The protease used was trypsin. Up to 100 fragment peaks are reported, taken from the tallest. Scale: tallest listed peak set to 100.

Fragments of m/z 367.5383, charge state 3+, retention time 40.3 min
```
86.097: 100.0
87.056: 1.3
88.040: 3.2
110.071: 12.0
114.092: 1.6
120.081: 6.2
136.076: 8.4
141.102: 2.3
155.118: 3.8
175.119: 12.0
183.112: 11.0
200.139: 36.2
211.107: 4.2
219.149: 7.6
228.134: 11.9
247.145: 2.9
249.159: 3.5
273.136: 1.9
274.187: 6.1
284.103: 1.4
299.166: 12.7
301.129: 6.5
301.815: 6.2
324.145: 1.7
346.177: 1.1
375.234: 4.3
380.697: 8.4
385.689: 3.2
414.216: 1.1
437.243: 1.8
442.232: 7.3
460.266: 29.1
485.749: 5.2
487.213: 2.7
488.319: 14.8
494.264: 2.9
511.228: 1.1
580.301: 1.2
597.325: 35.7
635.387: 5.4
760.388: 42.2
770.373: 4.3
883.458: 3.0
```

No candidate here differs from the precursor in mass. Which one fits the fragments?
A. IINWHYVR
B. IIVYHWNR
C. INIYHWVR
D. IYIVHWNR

C, INIYHWVR. b and y ion matches: 7 for A, 2 for B, 11 for C and 2 for D.

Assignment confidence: secure
Assigned peaks: y1+ (175.119), y2+ (274.187), y3+ (460.266), y4+ (597.325), y4++ (299.166), y5+ (760.388), y5++ (380.697), y6++ (437.243), y7++ (494.264), b2+ (228.134), b6++ (414.216), y4-NH3+ (580.301), y7-NH3++ (485.749), b2-NH3+ (211.107), a2+ (200.139), int. YH-CO (273.136), int. YH (301.129), int. HW (324.145), imm(L/I) (86.097), imm(N) (87.056), imm(H) (110.071), imm(Y) (136.076)